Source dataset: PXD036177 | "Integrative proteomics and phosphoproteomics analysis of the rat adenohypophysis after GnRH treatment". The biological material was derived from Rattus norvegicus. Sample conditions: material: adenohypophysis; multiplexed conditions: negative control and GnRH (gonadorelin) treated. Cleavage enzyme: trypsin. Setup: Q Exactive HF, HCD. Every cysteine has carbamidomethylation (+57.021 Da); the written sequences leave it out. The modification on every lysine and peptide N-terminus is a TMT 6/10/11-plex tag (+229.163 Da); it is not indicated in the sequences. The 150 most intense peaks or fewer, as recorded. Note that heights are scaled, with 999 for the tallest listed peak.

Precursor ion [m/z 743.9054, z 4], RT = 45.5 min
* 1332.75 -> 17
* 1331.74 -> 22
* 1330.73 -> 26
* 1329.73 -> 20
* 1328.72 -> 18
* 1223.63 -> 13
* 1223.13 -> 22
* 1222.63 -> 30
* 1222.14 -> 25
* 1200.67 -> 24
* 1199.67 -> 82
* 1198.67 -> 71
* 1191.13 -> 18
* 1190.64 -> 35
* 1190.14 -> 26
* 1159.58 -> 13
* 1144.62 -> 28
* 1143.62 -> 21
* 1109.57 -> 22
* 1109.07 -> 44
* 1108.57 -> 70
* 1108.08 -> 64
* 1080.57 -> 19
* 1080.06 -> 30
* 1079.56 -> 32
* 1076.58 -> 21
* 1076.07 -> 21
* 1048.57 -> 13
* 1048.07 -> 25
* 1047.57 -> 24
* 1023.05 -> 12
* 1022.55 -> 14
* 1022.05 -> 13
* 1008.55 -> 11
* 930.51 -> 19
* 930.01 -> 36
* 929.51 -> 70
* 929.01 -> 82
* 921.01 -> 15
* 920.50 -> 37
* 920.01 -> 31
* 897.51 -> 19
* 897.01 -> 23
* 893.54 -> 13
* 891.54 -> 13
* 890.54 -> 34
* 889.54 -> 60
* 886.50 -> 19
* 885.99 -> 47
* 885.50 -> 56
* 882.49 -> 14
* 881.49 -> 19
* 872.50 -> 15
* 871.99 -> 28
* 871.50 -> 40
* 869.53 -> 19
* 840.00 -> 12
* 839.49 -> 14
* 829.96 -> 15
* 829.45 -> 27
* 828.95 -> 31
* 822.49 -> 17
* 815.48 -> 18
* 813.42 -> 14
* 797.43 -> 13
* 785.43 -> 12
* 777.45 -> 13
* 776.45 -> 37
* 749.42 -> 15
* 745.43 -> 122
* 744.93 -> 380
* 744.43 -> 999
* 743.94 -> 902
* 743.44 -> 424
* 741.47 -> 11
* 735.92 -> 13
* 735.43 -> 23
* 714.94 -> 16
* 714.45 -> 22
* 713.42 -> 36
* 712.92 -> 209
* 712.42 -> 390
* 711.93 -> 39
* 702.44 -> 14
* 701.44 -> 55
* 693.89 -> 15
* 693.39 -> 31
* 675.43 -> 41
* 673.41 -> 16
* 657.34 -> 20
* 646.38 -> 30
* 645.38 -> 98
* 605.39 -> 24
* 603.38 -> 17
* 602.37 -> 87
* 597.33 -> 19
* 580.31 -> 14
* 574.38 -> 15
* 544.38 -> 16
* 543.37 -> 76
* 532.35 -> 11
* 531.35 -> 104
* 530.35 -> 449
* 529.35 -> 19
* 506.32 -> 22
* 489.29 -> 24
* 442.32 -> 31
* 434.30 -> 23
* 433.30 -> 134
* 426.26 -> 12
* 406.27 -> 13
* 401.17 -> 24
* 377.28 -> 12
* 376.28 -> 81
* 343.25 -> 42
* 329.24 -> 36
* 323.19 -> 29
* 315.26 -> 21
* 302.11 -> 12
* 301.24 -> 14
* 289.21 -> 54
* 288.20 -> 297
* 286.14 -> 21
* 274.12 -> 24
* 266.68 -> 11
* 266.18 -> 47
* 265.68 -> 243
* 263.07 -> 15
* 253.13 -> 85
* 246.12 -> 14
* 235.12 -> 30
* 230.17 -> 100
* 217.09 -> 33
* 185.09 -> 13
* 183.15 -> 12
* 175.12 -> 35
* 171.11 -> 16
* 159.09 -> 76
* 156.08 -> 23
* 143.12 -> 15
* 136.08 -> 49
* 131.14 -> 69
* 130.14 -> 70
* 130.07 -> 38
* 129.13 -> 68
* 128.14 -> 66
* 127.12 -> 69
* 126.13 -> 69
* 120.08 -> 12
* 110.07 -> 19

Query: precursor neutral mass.
First m/z − 1.00728, then × 4: 2971.592 Da.

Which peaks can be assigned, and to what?
reporter (126.13); reporter (127.12); reporter (128.14); reporter (129.13); reporter (130.14); reporter (131.14); int GL-CO (143.12); W immonium (159.09); int GL (171.11); int PS (185.09); whole tag (230.17); int SW-CO (246.12); y3++ (265.68); y3++ M+1 (266.18); y3++ M+2 (266.68); int SW (274.12); int DGL (286.14); a1 (301.24); int WD (302.11); y4++ (323.19); b1 (329.24); y1 (376.28); y1 M+1 (377.28); int DGLD (401.17); y2 (433.30); y2 M+1 (434.30); b2 (442.32); y3 (530.35); y3 M+1 (531.35); y3 M+2 (532.35); b3 (543.37); b3 M+1 (544.38); y4 (645.38); y4 M+1 (646.38); b10++ (693.39); b10++ M+1 (693.89); b5 (741.47); b12++ (785.43); y6 (815.48); b13++ (828.95); b13++ M+1 (829.45); b13++ M+2 (829.96); b6 (869.53); b14++ (885.50); b14++ M+1 (885.99); b14++ M+2 (886.50); b15-H2O++ (920.01); b15-H2O++ M+1 (920.50); b15-H2O++ M+2 (921.01); b15++ (929.01); b15++ M+1 (929.51); b15++ M+2 (930.01); b15++ M+3 (930.51); b16++ (1022.05); b16++ M+1 (1022.55); b16++ M+2 (1023.05); b17++ (1079.56); b17++ M+1 (1080.06); b17++ M+2 (1080.57); b18++ (1108.08); b18++ M+1 (1108.57); b18++ M+2 (1109.07); b18++ M+3 (1109.57); b20++ (1222.14); b20++ M+1 (1222.63); b20++ M+2 (1223.13); b20++ M+3 (1223.63)

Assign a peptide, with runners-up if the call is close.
{"VLTPTQVM[Oxidation]NRPSSISWDGLDPGK": 0.99}
Probably co-isolated: IYVGNLPPDIR (2+), giving y1 (175.12); y2 (288.20); b2 (506.32); y5 (597.33); b3 (605.39); b5 (776.45); y8 (881.49); y10 (1143.62); b9 (1198.67)